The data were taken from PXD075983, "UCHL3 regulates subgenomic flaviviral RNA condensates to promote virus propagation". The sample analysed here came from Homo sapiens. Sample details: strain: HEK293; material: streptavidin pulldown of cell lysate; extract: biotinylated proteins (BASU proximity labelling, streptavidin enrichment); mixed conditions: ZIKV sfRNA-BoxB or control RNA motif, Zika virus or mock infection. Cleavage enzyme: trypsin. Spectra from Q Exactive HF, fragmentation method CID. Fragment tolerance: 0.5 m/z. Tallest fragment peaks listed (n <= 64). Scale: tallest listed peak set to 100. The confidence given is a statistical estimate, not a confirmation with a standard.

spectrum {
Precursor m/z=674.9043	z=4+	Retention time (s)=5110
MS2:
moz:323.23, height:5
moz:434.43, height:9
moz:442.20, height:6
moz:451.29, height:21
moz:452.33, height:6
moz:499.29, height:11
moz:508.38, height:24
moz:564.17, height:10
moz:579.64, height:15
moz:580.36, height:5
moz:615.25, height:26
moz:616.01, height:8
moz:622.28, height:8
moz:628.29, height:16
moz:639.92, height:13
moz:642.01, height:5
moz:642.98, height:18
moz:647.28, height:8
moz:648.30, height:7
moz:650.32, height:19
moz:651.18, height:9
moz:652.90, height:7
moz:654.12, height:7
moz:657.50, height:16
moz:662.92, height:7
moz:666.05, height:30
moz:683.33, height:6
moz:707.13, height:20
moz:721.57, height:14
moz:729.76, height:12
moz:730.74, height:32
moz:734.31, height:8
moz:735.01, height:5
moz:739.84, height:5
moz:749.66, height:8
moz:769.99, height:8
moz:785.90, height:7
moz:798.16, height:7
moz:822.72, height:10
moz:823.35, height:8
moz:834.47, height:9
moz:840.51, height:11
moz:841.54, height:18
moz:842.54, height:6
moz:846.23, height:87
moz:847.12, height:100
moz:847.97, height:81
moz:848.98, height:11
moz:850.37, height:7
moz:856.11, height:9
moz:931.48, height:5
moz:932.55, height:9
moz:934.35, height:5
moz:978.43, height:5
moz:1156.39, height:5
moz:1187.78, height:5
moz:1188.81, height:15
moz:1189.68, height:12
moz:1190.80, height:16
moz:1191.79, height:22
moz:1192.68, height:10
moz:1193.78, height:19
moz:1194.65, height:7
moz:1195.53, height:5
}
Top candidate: [TMTpro]-EK[TMTpro]YEAIVEENK[TMTpro]K[TMTpro]
Match confidence: firm, 99%
Modified residues: a TMTpro tag on the N-terminus, a TMTpro tag on K2, a TMTpro tag on K11 and a TMTpro tag on K12 | Elemental formula: C97[13C]28H206N20[15N]8O35 | Precursor mass error: -0.8 ppm | Share of listed intensity explained: 11% | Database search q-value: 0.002 | Species: Homo sapiens | Neutral mass: 2695.588 Da | Stretches of unproven order: E1-Y3, I6-V7, N10-K11
Matched peaks: 451.29 -> y1 +K[TMTpro] | 499.29 -> y3 2+ +NK[TMTpro] | 734.31 -> y7 2+ | 769.99 -> y8 2+ +A | 834.47 -> y9 2+ +E | 721.57 -> b7 2+ | 785.90 -> b8 2+ +E | 662.92 -> b6-H2O 2+ | 841.54 -> b9-H2O 2+ | 452.33 -> y1 iso1